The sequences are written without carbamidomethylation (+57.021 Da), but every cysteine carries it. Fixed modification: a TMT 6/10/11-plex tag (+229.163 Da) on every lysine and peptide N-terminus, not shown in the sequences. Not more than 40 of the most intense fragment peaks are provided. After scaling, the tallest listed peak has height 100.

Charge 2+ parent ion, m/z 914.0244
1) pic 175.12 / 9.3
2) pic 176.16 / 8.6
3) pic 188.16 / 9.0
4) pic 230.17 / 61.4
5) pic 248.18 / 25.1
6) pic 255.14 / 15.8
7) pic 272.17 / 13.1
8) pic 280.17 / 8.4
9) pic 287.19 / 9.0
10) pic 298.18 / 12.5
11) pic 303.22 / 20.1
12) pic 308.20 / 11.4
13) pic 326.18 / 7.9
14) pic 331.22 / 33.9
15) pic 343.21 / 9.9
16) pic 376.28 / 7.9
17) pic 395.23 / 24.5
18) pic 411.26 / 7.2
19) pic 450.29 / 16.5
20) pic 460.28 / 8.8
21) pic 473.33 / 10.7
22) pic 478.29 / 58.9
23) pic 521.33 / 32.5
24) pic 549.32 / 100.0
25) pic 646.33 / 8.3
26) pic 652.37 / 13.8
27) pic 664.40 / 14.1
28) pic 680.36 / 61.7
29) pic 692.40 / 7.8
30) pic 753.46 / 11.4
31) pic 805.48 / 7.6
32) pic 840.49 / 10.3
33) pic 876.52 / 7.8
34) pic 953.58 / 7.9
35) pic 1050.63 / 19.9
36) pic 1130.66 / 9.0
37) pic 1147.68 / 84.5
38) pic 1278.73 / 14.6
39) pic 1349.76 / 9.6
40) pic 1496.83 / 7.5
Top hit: TFAMPPLSPSLIAPR [high, 99%]
Modifications: only the fixed ones | Formula: C82[13C]4H140N19[15N]O21S | Mass error: +0.8 ppm | Bonds covered: 11 of 14 | Protein: Intercellular adhesion molecule 5 (Icam5, D4A435) | Location: 223-237 | Protein's organism: Rattus norvegicus | Neutral mass: 1826.034 Da
Peak assignments: 549.32 [b3], 1147.68 [y11], 680.36 [b4], 230.17 [tag ion], 478.29 [b2], 331.22 [b1], 521.33 [a3], 395.23 [int(PPLS)], 303.22 [a1], 1050.63 [y10], 450.29 [a2], 255.14 [y2-NH3], 1278.73 [y12], 652.37 [a4], 272.17 [y2], 298.18 [int(PLS)], 308.20 [int(PPL)], 753.46 [y7], 840.49 [y8], 343.21 [y3], 1349.76 [y13], 175.12 [y1], 1130.66 [y11-NH3], 460.28 [b2-H2O], 280.17 [int(PLS-H2O)], 326.18 [y3-NH3], 953.58 [y9], 1496.83 [y14], 411.26 [int(PSLI)]

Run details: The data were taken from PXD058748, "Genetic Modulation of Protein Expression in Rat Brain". Species of origin: Rattus norvegicus. The proteins had been digested by trypsin. Recorded with HCD fragmentation (instrument: Orbitrap Fusion).